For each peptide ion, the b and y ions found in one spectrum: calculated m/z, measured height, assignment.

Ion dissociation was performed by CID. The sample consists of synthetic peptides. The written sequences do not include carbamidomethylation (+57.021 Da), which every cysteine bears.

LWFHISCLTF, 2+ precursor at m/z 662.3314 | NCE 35
1210.571 (0.4)[y9] 1158.576 (16.5)[b9] 1057.529 (57.8)[b8] 1024.492 (13.2)[y8] 944.445 (13.4)[b7] 877.424 (4.4)[y7] 784.414 (11.7)[b6] 740.365 (4.1)[y6]
697.382 (18.2)[b5] 627.281 (10.0)[y5] 584.298 (7.8)[b4] 579.792 (100.0)[b9²⁺] 540.249 (8.2)[y4] 529.268 (14.3)[b8²⁺] 512.750 (1.0)[y8²⁺] 472.726 (2.5)[b7²⁺]
447.239 (2.1)[b3] 439.215 (0.3)[y7²⁺] 380.218 (4.1)[y3] 349.195 (1.5)[b5²⁺] 300.171 (7.0)[b2] 267.134 (25.6)[y2]

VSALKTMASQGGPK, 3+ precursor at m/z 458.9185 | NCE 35
1117.603 (0.1)[y11] 1004.519 (0.1)[y10] 889.481 (0.2)[b9] 876.424 (1.2)[y9] 802.449 (1.8)[b8] 775.377 (0.6)[y8] 731.412 (1.6)[b7] 644.336 (10.1)[y7]
638.340 (100.0)[y13²⁺] 600.372 (1.9)[b6] 594.824 (85.2)[y12²⁺] 573.299 (9.5)[y6] 566.295 (0.9)[b12²⁺] 559.305 (11.7)[y11²⁺] 537.784 (0.4)[b11²⁺] 509.273 (1.2)[b10²⁺]
502.763 (7.3)[y10²⁺] 499.324 (1.0)[b5] 486.267 (3.8)[y5] 438.716 (2.4)[y9²⁺] 401.728 (2.5)[b8²⁺] 388.192 (2.6)[y8²⁺] 371.229 (2.4)[b4] 366.210 (2.2)[b7²⁺]
358.208 (4.4)[y4] 322.672 (3.4)[y7²⁺] 301.187 (0.8)[y3] 287.153 (2.1)[y6²⁺] 258.145 (1.3)[b3] 250.166 (0.1)[b5²⁺] 244.166 (0.9)[y2] 187.108 (13.5)[b2]
147.113 (1.6)[y1]

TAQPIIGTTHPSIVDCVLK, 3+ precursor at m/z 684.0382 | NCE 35
1426.736 (0.1)[y13] 1317.716 (0.1)[b13] 1268.667 (0.1)[y11] 1204.632 (0.1)[b12] 1167.619 (0.2)[y10] 1117.600 (0.1)[b11] 1030.560 (1.1)[y9] 1020.547 (0.5)[b10]
952.501 (1.3)[b18²⁺] 939.511 (10.6)[y17²⁺] 933.507 (0.7)[y8] 883.488 (1.2)[b9] 875.482 (100.0)[y16²⁺] 846.475 (0.4)[y7] 846.425 (0.4)[b16²⁺] 826.956 (1.7)[y15²⁺]
782.441 (1.1)[b8] 770.414 (4.2)[y14²⁺] 733.391 (2.2)[y6] 713.872 (11.4)[y13²⁺] 659.362 (1.4)[b13²⁺] 634.323 (1.9)[y5] 624.372 (3.3)[b6] 584.313 (3.6)[y10²⁺]
519.296 (1.5)[y4] 515.784 (1.7)[y9²⁺] 511.287 (0.9)[b5] 467.257 (0.3)[y8²⁺] 398.203 (0.3)[b4] 367.199 (0.4)[y6²⁺] 359.265 (0.4)[y3] 301.151 (3.0)[b3]
260.197 (0.2)[y2] 260.152 (0.2)[y4²⁺]

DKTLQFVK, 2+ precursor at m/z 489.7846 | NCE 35
863.535 (0.1)[y7] 832.456 (16.6)[b7] 735.440 (100.0)[y6] 733.388 (8.4)[b6] 634.392 (36.0)[y5] 586.320 (3.9)[b5] 521.308 (10.7)[y4] 458.261 (12.7)[b4]
432.271 (53.7)[y7²⁺] 416.732 (1.4)[b7²⁺] 393.250 (11.2)[y3] 368.224 (0.8)[y6²⁺] 367.198 (1.1)[b6²⁺] 345.177 (8.1)[b3] 261.158 (1.0)[y4²⁺] 246.181 (3.7)[y2]
244.129 (18.7)[b2] 147.113 (5.0)[y1]

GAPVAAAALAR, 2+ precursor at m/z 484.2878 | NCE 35
839.510 (1.4)[y9] 793.457 (7.2)[b10] 742.457 (1.5)[y8] 722.420 (9.1)[b9] 643.389 (8.7)[y7] 609.336 (8.0)[b8] 572.352 (11.3)[y6] 538.298 (9.4)[b7]
501.314 (9.1)[y5] 467.261 (8.2)[b6] 430.277 (10.6)[y4] 420.259 (100.0)[y9²⁺] 396.224 (8.6)[b5] 371.732 (0.7)[y8²⁺] 359.240 (8.0)[y3] 325.187 (3.0)[b4]
322.198 (0.1)[y7²⁺] 251.161 (0.1)[y5²⁺] 246.156 (7.5)[y2] 226.119 (0.9)[b3] 175.119 (3.0)[y1]

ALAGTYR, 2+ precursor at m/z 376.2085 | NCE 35
680.373 (0.4)[y6] 577.298 (0.1)[b6] 567.289 (100.0)[y5] 496.251 (20.6)[y4] 439.230 (2.9)[y3] 414.235 (1.1)[b5] 340.690 (2.7)[y6²⁺] 338.182 (1.5)[y2]
313.187 (1.3)[b4] 284.148 (2.2)[y5²⁺] 256.166 (9.6)[b3] 248.629 (0.1)[y4²⁺] 185.128 (35.8)[b2] 175.119 (0.4)[y1]

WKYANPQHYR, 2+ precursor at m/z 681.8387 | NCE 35
1188.558 (5.2)[b9] 1176.591 (1.1)[y9] 1048.496 (100.0)[y8] 1025.495 (9.2)[b8] 888.436 (6.6)[b7] 885.433 (47.3)[y7] 814.395 (31.6)[y6] 760.378 (0.7)[b6]
700.353 (70.4)[y5] 663.325 (17.5)[b5] 603.300 (5.1)[y4] 594.783 (5.4)[b9²⁺] 588.799 (19.0)[y9²⁺] 549.282 (8.9)[b4] 524.752 (19.2)[y8²⁺] 513.251 (0.5)[b8²⁺]
478.245 (23.1)[b3] 475.241 (10.0)[y3] 443.220 (1.8)[y7²⁺] 407.701 (1.6)[y6²⁺] 380.692 (1.1)[b6²⁺] 338.182 (12.3)[y2] 332.166 (1.2)[b5²⁺] 315.182 (14.4)[b2]

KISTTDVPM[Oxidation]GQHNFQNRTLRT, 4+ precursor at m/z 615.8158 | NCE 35
1471.751 (0.1)[y12] 1311.636 (0.1)[b12] 1174.577 (0.3)[b11] 1166.577 (0.1)[y20²⁺] 1149.612 (0.1)[y9] 1110.035 (2.8)[y19²⁺] 1093.045 (0.2)[b19²⁺] 1066.519 (4.8)[y18²⁺]
1046.519 (0.3)[b10] 1035.569 (0.4)[y8] 1015.995 (9.6)[y17²⁺] 989.497 (0.9)[b9] 985.979 (0.6)[b17²⁺] 965.471 (11.0)[y16²⁺] 907.958 (9.9)[y15²⁺] 907.928 (9.9)[b16²⁺]
888.501 (0.3)[y7] 858.423 (100.0)[y14²⁺] 850.907 (5.5)[b15²⁺] 842.462 (0.7)[b8] 809.897 (11.0)[y13²⁺] 786.877 (0.7)[b14²⁺] 778.054 (15.5)[y20³⁺] 760.442 (1.7)[y6]
745.409 (19.6)[b7] 740.359 (22.6)[y19³⁺] 736.379 (25.0)[y12²⁺] 713.343 (3.3)[b13²⁺] 711.348 (12.9)[y18³⁺] 707.869 (6.3)[y11²⁺] 691.337 (1.6)[b18³⁺] 677.666 (5.7)[y17³⁺]
657.655 (1.7)[b17³⁺] 656.322 (2.9)[b12²⁺] 646.399 (16.5)[y5] 646.341 (16.5)[b6] 643.983 (12.5)[y16³⁺] 643.839 (12.5)[y10²⁺] 605.641 (27.9)[y15³⁺] 605.621 (27.9)[b16³⁺]
575.310 (8.6)[y9²⁺] 540.267 (3.0)[y13³⁺] 531.314 (1.6)[b5] 524.921 (2.1)[b14³⁺] 523.763 (0.7)[b10²⁺] 518.288 (4.4)[y8²⁺] 495.252 (1.3)[b9²⁺] 491.255 (4.3)[y12³⁺]
490.298 (0.9)[y4] 472.248 (0.7)[y11³⁺] 444.754 (1.0)[y7²⁺] 430.266 (4.2)[b4] 429.562 (6.6)[y10³⁺] 421.735 (1.0)[b8²⁺] 389.251 (1.3)[y3] 380.725 (0.5)[y6²⁺]
373.208 (0.6)[b7²⁺] 329.218 (1.2)[b3] 323.703 (0.5)[y5²⁺] 323.674 (0.5)[b6²⁺] 276.167 (0.3)[y2] 266.160 (0.4)[b5²⁺] 254.152 (0.6)[y6³⁺] 242.186 (2.9)[b2]
216.138 (0.1)[y5³⁺] 195.129 (0.3)[y3²⁺]

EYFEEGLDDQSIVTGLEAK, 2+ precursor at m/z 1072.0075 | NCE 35
1996.902 (4.5)[b18] 1925.865 (9.6)[b17] 1850.902 (1.3)[y17] 1796.823 (16.9)[b16] 1703.833 (9.0)[y16] 1683.738 (2.7)[b15] 1626.717 (12.6)[b14] 1574.791 (26.7)[y15]
1525.669 (31.5)[b13] 1445.748 (74.4)[y14] 1426.601 (21.9)[b12] 1388.727 (19.2)[y13] 1313.517 (9.3)[b11] 1275.643 (100.0)[y12] 1226.485 (13.9)[b10] 1160.616 (39.9)[y11]
1098.426 (7.1)[b9] 1045.589 (19.8)[y10] 1007.486 (1.4)[y18²⁺] 983.399 (12.3)[b8] 925.955 (26.2)[y17²⁺] 917.530 (42.7)[y9] 868.372 (19.8)[b7] 852.420 (8.3)[y16²⁺]
830.498 (20.8)[y8] 787.899 (5.1)[y15²⁺] 755.288 (4.4)[b6] 723.378 (0.3)[y14²⁺] 717.414 (76.5)[y7] 698.267 (8.6)[b5] 694.867 (0.7)[y13²⁺] 638.325 (0.4)[y12²⁺]
618.346 (63.5)[y6] 569.224 (5.0)[b4] 523.298 (0.8)[y10²⁺] 517.298 (23.2)[y5] 460.277 (3.2)[y4] 459.269 (0.1)[y9²⁺] 440.182 (2.2)[b3] 347.193 (6.8)[y3]